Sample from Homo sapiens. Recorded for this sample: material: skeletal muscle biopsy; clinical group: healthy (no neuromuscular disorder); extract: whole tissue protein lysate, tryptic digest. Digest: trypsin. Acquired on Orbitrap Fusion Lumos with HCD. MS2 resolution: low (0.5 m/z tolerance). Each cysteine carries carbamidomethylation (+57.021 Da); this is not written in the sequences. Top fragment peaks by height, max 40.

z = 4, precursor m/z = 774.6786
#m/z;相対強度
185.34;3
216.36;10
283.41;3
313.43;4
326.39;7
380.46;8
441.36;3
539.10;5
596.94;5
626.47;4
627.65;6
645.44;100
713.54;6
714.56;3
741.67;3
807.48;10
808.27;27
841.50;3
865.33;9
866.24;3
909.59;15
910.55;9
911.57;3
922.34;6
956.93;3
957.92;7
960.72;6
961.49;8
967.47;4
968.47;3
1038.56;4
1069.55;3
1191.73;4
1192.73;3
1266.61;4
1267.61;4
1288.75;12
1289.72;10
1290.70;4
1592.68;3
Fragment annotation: {"1038.56": "y9", "596.94": "y11(2+)", "645.44": "y12(2+)", "808.27": "y15(2+)", "922.34": "y17(2+)", "957.92": "y18(2+)", "216.36": "b2", "841.50": "b8", "1069.55": "b10", "627.65": "b12(2+)", "741.67": "b14(2+)", "1191.73": "b23(2+)"}
Possible peptides:
* SKPSKPSEPMLALDPIDPPGKPVPLN(+0.98)ITR - 0.70
* none of these - 0.30
Precursor neutral mass: 3094.685 Da